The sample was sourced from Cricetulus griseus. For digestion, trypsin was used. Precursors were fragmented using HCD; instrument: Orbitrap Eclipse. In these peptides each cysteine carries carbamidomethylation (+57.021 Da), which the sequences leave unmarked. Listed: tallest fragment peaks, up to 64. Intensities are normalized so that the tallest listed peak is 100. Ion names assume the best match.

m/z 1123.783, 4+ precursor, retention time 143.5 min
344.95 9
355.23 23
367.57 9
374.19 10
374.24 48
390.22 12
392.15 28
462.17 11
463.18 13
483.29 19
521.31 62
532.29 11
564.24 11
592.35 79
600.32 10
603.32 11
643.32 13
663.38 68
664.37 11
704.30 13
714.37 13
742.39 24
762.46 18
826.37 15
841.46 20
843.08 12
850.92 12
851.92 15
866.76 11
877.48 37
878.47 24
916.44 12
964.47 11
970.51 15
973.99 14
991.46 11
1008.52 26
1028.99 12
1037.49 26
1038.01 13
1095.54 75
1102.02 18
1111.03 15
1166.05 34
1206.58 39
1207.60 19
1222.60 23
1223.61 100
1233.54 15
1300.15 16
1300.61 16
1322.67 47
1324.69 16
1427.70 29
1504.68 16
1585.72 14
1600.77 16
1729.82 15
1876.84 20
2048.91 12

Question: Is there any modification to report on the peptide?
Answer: No, nothing to report.

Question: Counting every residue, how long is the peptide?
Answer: It has 39 residues.

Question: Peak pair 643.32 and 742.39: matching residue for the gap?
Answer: The gap is 99.07, which matches valine (V), residue mass 99.07.

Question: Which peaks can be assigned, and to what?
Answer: {"355.23": "b3", "374.24": "y3", "392.15": "FED internal", "462.17": "QSMD internal", "483.29": "b4", "521.31": "y4", "592.35": "y5", "643.32": "b5", "663.38": "y6", "714.37": "b12^2", "742.39": "b6", "762.46": "y7", "841.46": "b7", "850.92": "b15^2", "877.48": "y8", "916.44": "b16^2", "964.47": "b17-NH3^2", "970.51": "b8", "1008.52": "y9", "1028.99": "b18-NH3^2", "1037.49": "b18^2", "1095.54": "y10", "1102.02": "b19^2", "1166.05": "b20^2", "1206.58": "y11-NH3", "1222.60": "b21^2", "1223.61": "y11", "1322.67": "y12", "1427.70": "b12", "1504.68": "y26^2", "1585.72": "b27^2", "1600.77": "y14", "1729.82": "y15"}

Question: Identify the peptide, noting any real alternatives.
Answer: LQIQCVVEDDKVGTDMLEEQITAFEDYVQSMDVAAFNKI, probability 99%

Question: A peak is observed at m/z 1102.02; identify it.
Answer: The signal at m/z 1102.02 is annotated b19^2: the first 19 residues (LQIQCVVEDDKVGTDMLEE), charge 2+.

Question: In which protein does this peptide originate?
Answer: Elongation factor 1-beta (Eef1b2, A0A3L7IBK4), residues 187 to 225 (shared; other genes: 1).

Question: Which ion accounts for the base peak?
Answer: The peak at m/z 1223.61 is y11: the last 11 residues (QSMDVAAFNKI), charge 1+.